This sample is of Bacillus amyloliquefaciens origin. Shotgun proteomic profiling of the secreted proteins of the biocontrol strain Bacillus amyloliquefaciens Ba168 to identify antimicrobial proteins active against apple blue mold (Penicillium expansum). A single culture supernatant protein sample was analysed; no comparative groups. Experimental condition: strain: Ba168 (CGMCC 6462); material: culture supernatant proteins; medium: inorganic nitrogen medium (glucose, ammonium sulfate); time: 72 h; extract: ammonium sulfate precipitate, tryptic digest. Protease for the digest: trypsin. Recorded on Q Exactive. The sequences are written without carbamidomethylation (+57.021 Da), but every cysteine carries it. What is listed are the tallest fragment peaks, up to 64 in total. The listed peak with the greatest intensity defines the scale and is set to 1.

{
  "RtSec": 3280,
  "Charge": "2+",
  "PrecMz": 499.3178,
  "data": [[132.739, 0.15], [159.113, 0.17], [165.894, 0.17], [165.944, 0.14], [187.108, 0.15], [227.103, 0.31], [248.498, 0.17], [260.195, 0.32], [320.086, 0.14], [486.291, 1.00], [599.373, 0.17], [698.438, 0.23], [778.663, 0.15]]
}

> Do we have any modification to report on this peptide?
No, none to report.

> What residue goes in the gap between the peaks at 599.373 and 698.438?
The gap comes to 99.065. The residue that fits is valine (V), residue mass 99.068.

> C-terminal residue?
K, lysine.

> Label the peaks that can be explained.
260.195 y2, 486.291 y4, 599.373 y5, 698.438 y6, 187.108 b2, 159.113 a2, 227.103 internal-PE

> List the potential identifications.
VSLVLPELK
Reliability: firm

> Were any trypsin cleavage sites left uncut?
Count: 0.

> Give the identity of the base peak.
m/z 486.291 is assigned as y4, that is, the last 4 residues (PELK), charge 1+.

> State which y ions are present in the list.
y2, y4, y5 and y6.